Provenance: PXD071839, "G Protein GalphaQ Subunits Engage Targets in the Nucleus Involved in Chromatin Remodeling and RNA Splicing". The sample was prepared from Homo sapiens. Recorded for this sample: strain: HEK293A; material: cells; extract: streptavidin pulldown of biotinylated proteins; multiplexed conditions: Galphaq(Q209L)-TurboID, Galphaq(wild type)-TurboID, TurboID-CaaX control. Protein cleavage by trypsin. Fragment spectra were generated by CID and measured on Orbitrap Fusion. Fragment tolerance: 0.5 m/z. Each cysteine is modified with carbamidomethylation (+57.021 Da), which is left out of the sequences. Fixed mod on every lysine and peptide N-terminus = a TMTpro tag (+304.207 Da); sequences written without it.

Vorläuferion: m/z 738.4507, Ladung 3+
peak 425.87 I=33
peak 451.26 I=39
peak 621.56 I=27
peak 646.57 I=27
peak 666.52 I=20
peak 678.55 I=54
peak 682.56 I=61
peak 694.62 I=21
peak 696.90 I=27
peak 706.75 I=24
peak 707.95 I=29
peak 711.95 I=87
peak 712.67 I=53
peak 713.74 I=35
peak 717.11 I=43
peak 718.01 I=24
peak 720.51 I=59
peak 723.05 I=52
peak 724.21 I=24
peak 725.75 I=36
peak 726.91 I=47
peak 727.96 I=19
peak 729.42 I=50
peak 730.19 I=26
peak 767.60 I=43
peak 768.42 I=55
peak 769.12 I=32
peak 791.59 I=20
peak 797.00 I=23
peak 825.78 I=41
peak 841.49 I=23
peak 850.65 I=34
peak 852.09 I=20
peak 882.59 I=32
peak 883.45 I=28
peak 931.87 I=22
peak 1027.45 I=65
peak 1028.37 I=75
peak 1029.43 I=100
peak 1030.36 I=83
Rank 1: KLPPSCMIGGIK
Posterior probability: 99%
Modifications: only the fixed ones
Molecular formula: C81[13C]21H176N18[15N]6O24S2
Precursor mass error: +2.0 ppm
Backbone bonds with an ion: 7 of 11
Protein: Inactive tyrosine-protein kinase PEAK1 (PEAK1, Q9H792)
Residues: 191-202
Precursor neutral mass: 2212.330 Da
Stretches of unproven order: K1-L2, P3-C6
Explained peaks: 425.87 b2 2+; 451.26 y1; 621.56 y3; 646.57 b6 2+; 678.55 y4; 682.56 y10 2+; 711.95 b7 2+; 768.42 b8 2+; 791.59 y5; 797.00 b9 2+; 825.78 b10 2+; 850.65 b2